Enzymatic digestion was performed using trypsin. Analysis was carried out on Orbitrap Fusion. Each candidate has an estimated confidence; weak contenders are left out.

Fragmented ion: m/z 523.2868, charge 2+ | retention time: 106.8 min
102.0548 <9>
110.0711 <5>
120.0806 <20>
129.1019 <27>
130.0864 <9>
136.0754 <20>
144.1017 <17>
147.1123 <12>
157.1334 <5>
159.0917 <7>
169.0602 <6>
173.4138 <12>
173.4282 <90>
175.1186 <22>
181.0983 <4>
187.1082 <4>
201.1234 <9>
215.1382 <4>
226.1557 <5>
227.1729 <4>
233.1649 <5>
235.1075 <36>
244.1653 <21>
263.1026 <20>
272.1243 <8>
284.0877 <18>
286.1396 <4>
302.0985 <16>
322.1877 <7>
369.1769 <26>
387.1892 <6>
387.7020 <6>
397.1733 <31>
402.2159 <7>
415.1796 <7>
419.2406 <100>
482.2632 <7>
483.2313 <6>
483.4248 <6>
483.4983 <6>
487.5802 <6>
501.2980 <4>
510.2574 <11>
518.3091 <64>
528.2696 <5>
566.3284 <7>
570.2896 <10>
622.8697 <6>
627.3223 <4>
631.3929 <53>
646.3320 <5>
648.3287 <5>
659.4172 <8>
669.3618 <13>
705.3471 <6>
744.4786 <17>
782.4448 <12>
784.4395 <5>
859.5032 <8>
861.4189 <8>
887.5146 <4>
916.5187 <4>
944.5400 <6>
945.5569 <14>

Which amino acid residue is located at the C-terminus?
It is arginine (R).

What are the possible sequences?
EGDLLVPFR
Probability correct: 99%
Lower-ranked matches: none

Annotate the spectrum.
- y1, 175.1186
- y2, 322.1877
- y3, 419.2406
- y4, 518.3091
- y5, 631.3929
- y6, 744.4786
- y7, 859.5032
- y8, 916.5187
- b3, 302.0985
- b4, 415.1796
- b5, 528.2696
- y3-NH3, 402.2159
- b2-H2O, 169.0602
- b3-H2O, 284.0877
- b4-H2O, 397.1733
- b5-H2O, 510.2574
- a1, 102.0548
- a4, 387.1892
- GDL internal, 286.1396
- imm. F, 120.0806

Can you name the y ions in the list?
y1, y2, y3, y4, y5, y6, y7 and y8.

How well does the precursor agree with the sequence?
Since the calculated m/z is 523.2875, the error works out to -1.3 ppm.